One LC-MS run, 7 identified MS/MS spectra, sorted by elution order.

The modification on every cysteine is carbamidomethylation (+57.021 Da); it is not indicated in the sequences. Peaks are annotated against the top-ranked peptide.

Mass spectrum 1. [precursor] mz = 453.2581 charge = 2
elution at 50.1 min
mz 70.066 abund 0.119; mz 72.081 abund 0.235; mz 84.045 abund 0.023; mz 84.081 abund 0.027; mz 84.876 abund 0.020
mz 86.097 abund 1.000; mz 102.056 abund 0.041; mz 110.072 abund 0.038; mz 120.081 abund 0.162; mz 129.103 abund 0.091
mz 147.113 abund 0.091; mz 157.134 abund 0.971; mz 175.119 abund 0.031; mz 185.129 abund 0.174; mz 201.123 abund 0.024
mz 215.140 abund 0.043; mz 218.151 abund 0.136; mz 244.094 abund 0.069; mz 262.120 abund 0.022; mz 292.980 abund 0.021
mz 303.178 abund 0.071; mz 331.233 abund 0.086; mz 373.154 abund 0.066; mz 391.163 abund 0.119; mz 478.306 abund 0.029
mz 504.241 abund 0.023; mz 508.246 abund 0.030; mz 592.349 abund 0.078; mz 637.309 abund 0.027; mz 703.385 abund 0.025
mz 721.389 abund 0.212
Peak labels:
147.113: y1
218.151: y2
331.233: y3
478.306: y4
592.349: y5
721.389: y6
185.129: b2
129.103: y1-18
201.123: y2-17
703.385: y6-18
157.134: a2
244.094: internal-EN
262.120: internal-NF
373.154: internal-ENF-18
391.163: internal-ENF
84.045: Imm-E-18
84.081: Imm-K-17
86.097: Imm-L/I
102.056: Imm-E
120.081: Imm-F
Peptide call: ALENFLAK
Match confidence: secure
Could also be: nothing close

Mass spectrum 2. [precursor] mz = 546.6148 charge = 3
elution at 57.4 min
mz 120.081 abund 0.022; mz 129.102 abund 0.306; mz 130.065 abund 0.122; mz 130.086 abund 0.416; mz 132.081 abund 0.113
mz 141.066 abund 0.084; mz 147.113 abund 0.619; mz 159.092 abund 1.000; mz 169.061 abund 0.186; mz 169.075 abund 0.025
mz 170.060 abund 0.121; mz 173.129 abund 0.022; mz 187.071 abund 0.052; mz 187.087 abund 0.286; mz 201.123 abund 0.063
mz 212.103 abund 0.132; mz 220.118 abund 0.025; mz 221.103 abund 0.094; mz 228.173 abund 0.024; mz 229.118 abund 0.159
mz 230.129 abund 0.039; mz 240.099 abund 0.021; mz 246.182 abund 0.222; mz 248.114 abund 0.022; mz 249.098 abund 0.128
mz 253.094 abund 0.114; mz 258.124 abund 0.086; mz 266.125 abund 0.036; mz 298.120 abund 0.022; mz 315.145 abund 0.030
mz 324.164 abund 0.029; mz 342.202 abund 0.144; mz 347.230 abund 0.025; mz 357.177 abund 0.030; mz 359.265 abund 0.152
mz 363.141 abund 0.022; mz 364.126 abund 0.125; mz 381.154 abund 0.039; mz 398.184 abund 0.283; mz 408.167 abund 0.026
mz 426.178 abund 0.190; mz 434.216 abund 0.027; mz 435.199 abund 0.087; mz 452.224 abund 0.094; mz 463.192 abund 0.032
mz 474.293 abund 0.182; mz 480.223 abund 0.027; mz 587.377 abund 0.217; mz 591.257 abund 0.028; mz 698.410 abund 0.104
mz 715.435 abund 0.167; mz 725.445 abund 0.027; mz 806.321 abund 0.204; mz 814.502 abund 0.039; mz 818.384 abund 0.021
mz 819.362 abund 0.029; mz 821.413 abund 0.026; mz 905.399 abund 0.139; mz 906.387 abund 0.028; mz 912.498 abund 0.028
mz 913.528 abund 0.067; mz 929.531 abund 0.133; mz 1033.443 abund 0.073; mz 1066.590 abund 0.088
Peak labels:
147.113: y1
246.182: y2
359.265: y3
474.293: y4
587.377: y5
715.435: y6
814.502: y7
929.531: y8
1066.590: y9
187.071: b2
129.102: y1-18
130.086: y1-17
228.173: y2-18
698.410: y6-17
912.498: y8-17
169.061: b2-18
240.099: b3-18
426.178: b4-18
806.321: b7-18
905.399: b8-18
1033.443: b9-18
201.123: internal-ID-28
229.118: internal-ID
230.129: internal-AW-28
253.094: internal-HD
258.124: internal-AW
266.125: internal-QH
315.145: internal-WQ
342.202: internal-IDL
357.177: internal-QID
381.154: internal-QHD
480.223: internal-QHDV
159.092: Imm-W
Peptide call: EGAWQHDVQIDLVK
Match confidence: secure
Could also be: nothing close

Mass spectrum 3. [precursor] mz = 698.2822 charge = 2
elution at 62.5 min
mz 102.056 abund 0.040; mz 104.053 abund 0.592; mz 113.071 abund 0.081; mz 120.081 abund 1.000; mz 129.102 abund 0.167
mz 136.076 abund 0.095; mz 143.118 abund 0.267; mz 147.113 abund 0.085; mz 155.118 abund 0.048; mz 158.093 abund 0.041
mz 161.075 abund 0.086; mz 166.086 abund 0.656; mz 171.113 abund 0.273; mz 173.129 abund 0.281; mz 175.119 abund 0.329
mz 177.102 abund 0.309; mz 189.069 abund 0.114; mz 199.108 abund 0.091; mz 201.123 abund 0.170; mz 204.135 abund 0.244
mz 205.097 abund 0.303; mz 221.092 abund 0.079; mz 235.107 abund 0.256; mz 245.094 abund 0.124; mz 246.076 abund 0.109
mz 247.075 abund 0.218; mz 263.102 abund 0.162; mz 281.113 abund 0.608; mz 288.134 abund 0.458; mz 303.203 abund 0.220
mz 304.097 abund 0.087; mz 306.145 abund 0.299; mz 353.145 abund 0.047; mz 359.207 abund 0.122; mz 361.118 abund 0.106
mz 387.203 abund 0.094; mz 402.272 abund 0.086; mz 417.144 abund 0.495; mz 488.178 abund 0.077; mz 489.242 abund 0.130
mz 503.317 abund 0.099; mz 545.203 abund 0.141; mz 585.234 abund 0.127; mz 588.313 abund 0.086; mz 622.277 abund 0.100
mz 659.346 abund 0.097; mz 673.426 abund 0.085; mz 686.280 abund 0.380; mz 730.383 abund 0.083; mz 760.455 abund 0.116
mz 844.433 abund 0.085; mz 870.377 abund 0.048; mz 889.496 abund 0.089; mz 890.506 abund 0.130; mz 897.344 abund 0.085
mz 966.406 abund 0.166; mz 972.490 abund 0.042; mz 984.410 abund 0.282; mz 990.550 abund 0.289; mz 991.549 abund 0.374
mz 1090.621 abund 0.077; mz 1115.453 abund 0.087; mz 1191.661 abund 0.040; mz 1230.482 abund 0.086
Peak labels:
166.086: y1
281.113: y2
199.108: b2
686.280: b7
870.377: b9
984.410: b11
1115.453: b12
1230.482: b13
263.102: y2-18
966.406: b11-18
171.113: a2
304.097: internal-GMD
361.118: internal-GGMD
417.144: internal-PM[+15.9949]GD
545.203: internal-PSGGMD
585.234: internal-PAPM[+15.9949]GD
104.053: Imm-M
120.081: Imm-F
Peptide call: TPAPM[+15.9949]GDPSGGMDF
Match confidence: probable
Could also be: nothing close
Likely interfering peptide: GFTVTESGITVVGK (2+, m/z 697.88): y1 147.113, y2 204.135, b2 205.097, y3 303.203, b3 306.145, y4 402.272, y5 503.317, y7 673.426, y8 760.455, y9 889.496, y10 990.550

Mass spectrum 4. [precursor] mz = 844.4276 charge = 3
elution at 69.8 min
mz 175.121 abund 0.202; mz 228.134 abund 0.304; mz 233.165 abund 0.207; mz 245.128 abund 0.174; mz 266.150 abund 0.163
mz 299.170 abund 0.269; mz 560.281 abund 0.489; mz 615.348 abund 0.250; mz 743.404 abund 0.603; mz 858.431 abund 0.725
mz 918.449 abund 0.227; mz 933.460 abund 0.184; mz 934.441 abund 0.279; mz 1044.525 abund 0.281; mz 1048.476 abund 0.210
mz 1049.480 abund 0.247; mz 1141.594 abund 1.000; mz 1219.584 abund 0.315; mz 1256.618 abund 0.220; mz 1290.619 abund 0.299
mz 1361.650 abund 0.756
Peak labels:
175.121: y1
615.348: y5
743.404: y6
858.431: y7
1044.525: y9
1141.594: y10
1256.618: y11
918.449: b7
299.170: y5-18^2
233.165: a2
245.128: internal-PF
Peptide call: LFDNHKYPFIDPSVDQPELTR
Match confidence: probable
Could also be: nothing close

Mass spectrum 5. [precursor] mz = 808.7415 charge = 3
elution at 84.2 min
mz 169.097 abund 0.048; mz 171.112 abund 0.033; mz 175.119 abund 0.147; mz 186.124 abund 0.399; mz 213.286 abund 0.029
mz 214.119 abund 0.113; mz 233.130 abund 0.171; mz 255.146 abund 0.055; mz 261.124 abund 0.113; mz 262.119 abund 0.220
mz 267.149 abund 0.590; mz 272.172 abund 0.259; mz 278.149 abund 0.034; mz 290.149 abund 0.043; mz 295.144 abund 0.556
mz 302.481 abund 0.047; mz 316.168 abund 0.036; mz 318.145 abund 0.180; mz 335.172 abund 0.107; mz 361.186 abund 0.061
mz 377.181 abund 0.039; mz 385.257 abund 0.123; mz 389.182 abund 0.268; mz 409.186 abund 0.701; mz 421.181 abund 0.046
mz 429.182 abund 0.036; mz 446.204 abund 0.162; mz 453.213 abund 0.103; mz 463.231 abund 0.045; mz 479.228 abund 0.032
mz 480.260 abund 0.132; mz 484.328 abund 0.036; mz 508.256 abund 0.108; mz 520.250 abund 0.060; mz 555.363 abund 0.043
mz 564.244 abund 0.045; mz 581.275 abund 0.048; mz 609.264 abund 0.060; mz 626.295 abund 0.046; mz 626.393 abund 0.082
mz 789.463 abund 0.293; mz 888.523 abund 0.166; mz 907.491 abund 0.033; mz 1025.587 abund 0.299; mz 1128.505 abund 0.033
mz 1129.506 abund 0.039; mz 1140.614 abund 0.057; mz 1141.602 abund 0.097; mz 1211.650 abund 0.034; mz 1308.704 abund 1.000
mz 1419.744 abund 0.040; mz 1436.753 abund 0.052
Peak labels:
175.119: y1
272.172: y2
385.257: y3
484.328: y4
555.363: y5
626.393: y6
789.463: y7
888.523: y8
1025.587: y9
1140.614: y10
1211.650: y11
1308.704: y12
1436.753: y13
295.144: b2
409.186: b3
508.256: b4
255.146: y2-17
1419.744: y13-17
267.149: a2
480.260: a4
169.097: internal-PA
171.112: internal-AV
186.124: internal-NV-28
214.119: internal-NV
233.130: internal-PY-28
261.124: internal-PY
262.119: internal-FN
318.145: internal-YGP
361.186: internal-FNV
377.181: internal-NVY
389.182: internal-PYQ
421.181: internal-PADH
446.204: internal-GPYQ
520.250: internal-PADHV
Peptide call: FFNVYGPYQPADHVYAAVIPR
Match confidence: secure
Could also be: nothing close

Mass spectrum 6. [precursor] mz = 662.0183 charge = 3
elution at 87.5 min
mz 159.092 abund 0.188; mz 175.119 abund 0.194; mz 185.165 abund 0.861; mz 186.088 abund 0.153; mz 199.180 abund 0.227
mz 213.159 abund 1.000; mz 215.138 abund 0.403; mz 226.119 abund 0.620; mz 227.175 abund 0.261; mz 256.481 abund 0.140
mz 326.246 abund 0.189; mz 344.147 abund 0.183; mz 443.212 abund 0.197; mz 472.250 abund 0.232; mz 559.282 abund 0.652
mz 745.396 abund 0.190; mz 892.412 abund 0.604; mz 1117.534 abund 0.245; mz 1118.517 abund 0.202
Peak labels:
175.119: y1
472.250: y4
559.282: y5
892.412: y8
1117.534: y10
213.159: b2
326.246: b3
185.165: a2
199.180: internal-LI-28
226.119: internal-PQ
227.175: internal-LI
344.147: internal-VED
443.212: internal-VVED
Peptide call: VLIVVEDVPQFADSPAER
Match confidence: probable
Could also be: nothing close

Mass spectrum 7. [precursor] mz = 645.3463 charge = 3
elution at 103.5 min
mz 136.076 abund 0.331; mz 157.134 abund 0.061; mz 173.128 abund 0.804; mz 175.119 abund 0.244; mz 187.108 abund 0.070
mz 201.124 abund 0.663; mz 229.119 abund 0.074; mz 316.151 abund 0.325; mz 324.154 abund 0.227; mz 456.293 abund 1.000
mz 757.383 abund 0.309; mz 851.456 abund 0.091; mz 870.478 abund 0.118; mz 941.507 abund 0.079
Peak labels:
175.119: y1
456.293: y4
757.383: y7
870.478: y8
941.507: y9
201.124: b2
316.151: b3
851.456: b8
173.128: a2
229.119: internal-LD
324.154: internal-PPE
Peptide call: TVDVPPELAAALDADPALR
Match confidence: probable
Could also be: nothing close

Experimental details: The sample was prepared from Microbacterium sp. Digested with trypsin. The measurements were made on Q Exactive HF.